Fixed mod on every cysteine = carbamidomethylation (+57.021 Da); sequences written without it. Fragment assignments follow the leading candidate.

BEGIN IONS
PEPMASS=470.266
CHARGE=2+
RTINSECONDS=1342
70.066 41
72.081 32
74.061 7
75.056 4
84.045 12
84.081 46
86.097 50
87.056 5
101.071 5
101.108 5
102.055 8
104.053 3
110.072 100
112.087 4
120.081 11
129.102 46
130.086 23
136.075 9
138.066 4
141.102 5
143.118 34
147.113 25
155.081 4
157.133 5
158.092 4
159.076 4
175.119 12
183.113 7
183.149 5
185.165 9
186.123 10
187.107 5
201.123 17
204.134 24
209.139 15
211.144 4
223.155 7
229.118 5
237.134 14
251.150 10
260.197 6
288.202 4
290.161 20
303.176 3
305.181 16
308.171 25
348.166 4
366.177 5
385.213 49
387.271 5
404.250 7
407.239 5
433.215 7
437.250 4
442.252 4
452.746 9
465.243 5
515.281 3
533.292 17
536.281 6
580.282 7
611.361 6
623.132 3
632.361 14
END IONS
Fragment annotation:
147.113,y1
204.134,y2
305.181,y3
404.250,y4
533.292,y5
632.361,y6
385.213,y7++
308.171,b3
407.239,b4
536.281,b5
129.102,y1-H2O
130.086,y1-NH3
186.123,y2-H2O
187.107,y2-NH3
515.281,y5-H2O
290.161,b3-H2O
143.118,a2
159.076,int(TG)
183.113,int(VT-H2O)
201.123,int(VT)
209.139,int(HV-CO)
223.155,int(IH-CO)
229.118,int(VE)
237.134,int(HV)
251.150,int(IH)
348.166,int(HVE-H2O)
366.177,int(HVE)
465.243,int(HVEV)
72.081,imm(V)
74.061,imm(T)
84.045,imm(E-H2O)
84.081,imm(K-NH3)
86.097,imm(L/I)
101.108,imm(K)
102.055,imm(E)
110.072,imm(H)
Likeliest peptide: GIHVEVTGK
Certainty: 0.99
Not ruled out: none close
Mods: none; Elemental formula: C41H70N12O13; Theoretical neutral mass: 938.5185 Da; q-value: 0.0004; Measured neutral mass: 938.517 Da; Order taken from the database: G1-I2

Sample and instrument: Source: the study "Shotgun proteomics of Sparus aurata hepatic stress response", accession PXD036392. Source organism: Sparus aurata. Liver proteins extracted in urea/thiourea/CHAPS, cleaned up, SP3 digestion with Trypsin/LysC; 500 ng peptides on nanoLC (50 cm C18 EASY-Spray) coupled to Q Exactive, positive-mode DDA top-10 HCD, label-free. The protease used was trypsin. The mass spectrometer was Q Exactive.